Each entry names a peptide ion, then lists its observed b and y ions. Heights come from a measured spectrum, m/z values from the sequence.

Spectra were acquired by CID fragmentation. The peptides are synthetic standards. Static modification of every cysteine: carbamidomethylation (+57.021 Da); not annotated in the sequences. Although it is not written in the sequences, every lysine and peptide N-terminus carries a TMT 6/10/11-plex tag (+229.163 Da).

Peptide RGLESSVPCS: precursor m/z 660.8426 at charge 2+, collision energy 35
266.081	90	y2
363.133	559	y3
386.271	30	b1
386.729	10	b5^2
430.245	90	b6^2
462.202	30	y4
479.780	250	b7^2
528.306	150	b8^2
549.234	20	y5
556.377	50	b3
608.321	460	b9^2
636.266	20	y6
685.419	80	b4
859.484	90	b6
958.552	999	b7

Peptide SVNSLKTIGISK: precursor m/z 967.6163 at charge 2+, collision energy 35
317.202	110	b1
376.276	380	y1
416.271	60	b2
463.308	509	y2
530.314	130	b3
544.347	70	b6^2
576.392	100	y3
594.871	80	b7^2
602.905	120	y7^2
617.346	120	b4
633.413	999	y4
651.413	120	b8^2
659.447	70	y8^2
679.924	380	b9^2
702.963	250	y9^2
730.430	290	b5
736.466	260	b10^2
746.497	320	y5
759.985	220	y10^2
779.982	190	b11^2
809.519	300	y11^2
847.545	579	y6
1087.688	539	b6
1188.735	330	b7
1204.803	480	y7
1301.819	799	b8
1317.887	70	y8
1358.841	410	b9
1404.919	230	y9
1471.925	559	b10
1518.962	360	y10
1558.957	260	b11
1618.030	180	y11

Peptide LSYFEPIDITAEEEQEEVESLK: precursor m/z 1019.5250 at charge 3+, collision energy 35
343.254	40	b1
376.276	999	y1
430.286	30	b2
467.276	20	y6^2
489.360	470	y2
576.392	460	y3
593.350	70	b3
595.827	30	y8^2
660.348	30	y9^2
705.434	500	y4
740.418	290	b4
789.391	80	y11^2
804.503	240	y5
869.461	829	b5
875.433	60	y13^2
933.545	220	y6
966.513	60	b6
989.489	20	y15^2
1046.031	70	y16^2
1062.588	410	y7
1079.597	220	b7
1094.557	20	y17^2
1159.078	30	y18^2
1190.647	90	y8
1194.624	100	b8
1232.613	110	y19^2
1307.708	549	b9
1319.689	140	y9
1357.660	20	y21^2
1408.756	250	b10
1448.732	20	y10
1479.793	220	b11
1577.774	30	y11
1608.836	180	b12
1648.812	10	y12
1737.878	100	b13
1866.921	50	b14
1994.980	30	b15

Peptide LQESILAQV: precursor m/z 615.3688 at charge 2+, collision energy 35
246.145	304	y2
317.182	174	y3
343.254	43	b1
430.266	304	y4
471.313	43	b2
543.350	130	y5
600.355	130	b3
687.387	87	b4
800.472	999	b5
887.483	43	y8
913.556	956	b6
984.593	999	b7